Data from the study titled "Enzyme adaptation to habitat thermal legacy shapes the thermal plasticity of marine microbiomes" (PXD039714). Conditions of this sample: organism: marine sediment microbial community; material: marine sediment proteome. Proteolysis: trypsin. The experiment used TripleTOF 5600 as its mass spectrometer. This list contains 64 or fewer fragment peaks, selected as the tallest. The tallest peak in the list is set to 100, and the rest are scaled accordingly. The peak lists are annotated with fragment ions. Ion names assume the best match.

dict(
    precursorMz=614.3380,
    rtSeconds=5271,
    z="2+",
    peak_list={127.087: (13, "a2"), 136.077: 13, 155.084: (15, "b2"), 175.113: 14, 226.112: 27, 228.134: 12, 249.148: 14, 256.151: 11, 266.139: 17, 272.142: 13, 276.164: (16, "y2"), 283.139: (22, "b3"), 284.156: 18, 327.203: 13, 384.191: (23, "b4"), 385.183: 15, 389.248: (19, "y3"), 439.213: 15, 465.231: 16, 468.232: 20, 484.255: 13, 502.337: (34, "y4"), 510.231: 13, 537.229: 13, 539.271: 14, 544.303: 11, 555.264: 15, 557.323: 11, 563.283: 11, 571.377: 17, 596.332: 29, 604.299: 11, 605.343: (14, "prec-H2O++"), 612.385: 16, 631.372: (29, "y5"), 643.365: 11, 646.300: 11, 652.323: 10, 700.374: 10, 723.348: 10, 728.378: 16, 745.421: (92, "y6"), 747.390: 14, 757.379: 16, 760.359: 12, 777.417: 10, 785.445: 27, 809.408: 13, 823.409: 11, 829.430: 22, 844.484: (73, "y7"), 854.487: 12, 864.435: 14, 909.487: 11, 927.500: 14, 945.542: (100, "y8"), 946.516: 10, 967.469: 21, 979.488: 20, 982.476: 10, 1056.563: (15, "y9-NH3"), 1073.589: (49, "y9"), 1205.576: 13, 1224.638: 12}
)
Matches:
1. GPQTVNELLTR	very high
Modifications: none
Elemental formula: C52H90N16O18
Calculated mass: 1226.6619 Da
Bond coverage: 8 of 10
Precursor neutral mass: 1226.661 Da
Order taken from the database: G1-P2, T10-R11